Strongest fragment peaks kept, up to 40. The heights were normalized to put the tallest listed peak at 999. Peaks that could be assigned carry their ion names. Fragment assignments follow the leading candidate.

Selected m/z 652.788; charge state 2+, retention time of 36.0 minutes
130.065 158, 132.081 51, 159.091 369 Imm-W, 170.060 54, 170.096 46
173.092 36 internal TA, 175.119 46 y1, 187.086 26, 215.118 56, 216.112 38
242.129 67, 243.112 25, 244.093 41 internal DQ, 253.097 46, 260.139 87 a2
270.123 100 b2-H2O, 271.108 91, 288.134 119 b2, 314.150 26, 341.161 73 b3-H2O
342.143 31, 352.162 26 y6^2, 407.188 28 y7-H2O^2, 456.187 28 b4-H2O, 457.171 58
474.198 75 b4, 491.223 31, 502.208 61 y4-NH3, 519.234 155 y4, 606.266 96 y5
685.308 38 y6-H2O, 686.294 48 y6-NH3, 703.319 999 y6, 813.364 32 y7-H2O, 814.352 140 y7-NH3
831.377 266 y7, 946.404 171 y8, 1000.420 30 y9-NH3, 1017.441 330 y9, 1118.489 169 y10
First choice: WTADQPSPSC[+57.0215]R (firm)
Modifications: carbamidomethylation on C10 | Chemical formula: C54H81N17O19S | Calculated monoisotopic mass: 1303.5615 Da | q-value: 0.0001 | Neutral mass: 1303.561 Da | Residues the ladder does not order: P8-C10

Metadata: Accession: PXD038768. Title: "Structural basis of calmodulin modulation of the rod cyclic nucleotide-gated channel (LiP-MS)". Taxonomy: Bos taurus. Sample details: material: rod outer segment membranes. The peptides come from proteins digested with trypsin. Instrument used: Orbitrap Exploris 480. Fragmentation used: HCD.